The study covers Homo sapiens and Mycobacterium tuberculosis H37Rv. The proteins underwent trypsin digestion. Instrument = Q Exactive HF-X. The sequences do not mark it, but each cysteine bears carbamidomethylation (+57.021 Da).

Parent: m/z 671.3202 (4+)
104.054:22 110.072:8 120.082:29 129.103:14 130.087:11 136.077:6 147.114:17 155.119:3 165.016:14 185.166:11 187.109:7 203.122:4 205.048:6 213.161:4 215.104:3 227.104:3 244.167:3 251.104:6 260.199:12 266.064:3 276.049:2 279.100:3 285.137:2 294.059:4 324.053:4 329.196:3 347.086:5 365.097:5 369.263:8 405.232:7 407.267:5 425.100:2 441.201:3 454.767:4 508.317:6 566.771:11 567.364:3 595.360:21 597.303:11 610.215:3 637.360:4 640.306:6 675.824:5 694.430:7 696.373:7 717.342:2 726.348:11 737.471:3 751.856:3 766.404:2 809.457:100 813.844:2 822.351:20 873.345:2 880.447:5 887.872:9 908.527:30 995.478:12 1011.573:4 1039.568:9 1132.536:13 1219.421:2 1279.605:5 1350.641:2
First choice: not identified
Neutral mass: 2681.252 Da